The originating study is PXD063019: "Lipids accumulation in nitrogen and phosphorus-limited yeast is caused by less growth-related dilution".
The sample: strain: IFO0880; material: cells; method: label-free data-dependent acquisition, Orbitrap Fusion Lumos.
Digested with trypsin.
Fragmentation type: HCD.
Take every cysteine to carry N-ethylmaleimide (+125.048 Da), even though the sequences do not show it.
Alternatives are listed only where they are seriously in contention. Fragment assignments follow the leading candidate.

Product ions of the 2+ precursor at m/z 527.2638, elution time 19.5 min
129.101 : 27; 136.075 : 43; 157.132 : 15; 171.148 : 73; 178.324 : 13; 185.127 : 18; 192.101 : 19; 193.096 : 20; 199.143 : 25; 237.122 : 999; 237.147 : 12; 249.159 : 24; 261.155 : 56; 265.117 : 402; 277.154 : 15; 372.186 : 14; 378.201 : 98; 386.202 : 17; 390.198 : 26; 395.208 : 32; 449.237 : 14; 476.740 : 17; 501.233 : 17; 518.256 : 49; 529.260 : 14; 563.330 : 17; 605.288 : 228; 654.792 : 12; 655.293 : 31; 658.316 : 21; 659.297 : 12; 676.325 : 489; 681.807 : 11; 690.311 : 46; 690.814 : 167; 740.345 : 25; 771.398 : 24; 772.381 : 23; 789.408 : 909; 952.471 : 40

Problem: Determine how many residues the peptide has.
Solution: Residue count: 9.

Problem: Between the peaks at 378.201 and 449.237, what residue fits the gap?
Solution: The distance between the peaks is 71.036, which fits the residue mass of alanine (A), 71.037.

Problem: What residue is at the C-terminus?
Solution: Residue: lysine (K).

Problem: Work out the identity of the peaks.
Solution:
- 129.101: y1-H2O
- 136.075: imm Y
- 157.132: internal LA-CO
- 185.127: internal LA
- 237.122: a2
- 249.159: internal YL-CO
- 261.155: y2
- 265.117: b2
- 277.154: internal YL
- 372.186: y3-H2O
- 378.201: b3
- 386.202: y7-H2O²⁺
- 390.198: y3
- 395.208: y7²⁺
- 449.237: b4
- 476.740: y8²⁺
- 501.233: y4-NH3
- 518.256: y4
- 605.288: y5
- 658.316: y6-H2O
- 659.297: y6-NH3
- 676.325: y6
- 771.398: y7-H2O
- 772.381: y7-NH3
- 789.408: y7
- 952.471: y8

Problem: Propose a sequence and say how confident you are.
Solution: TYLASQENK - firm, 99%

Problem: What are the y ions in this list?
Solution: y2, y3, y4, y5, y6, y7 and y8.

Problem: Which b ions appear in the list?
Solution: b2, b3 and b4.

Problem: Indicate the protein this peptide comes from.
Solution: BY PROTMAP: gi|472582181|gb|EMS19877.1| elongation factor 1-gamma [Rhodosporidium toruloides NP11] gi|647399716|emb|CDR44662.1| RHTO0S09e07470g1_1 [Rhodosporidium toruloides] (FGENESH: predicted gene_11.39, A0A0K3CLU9, Rhodotorula toruloides), residues 73 to 81.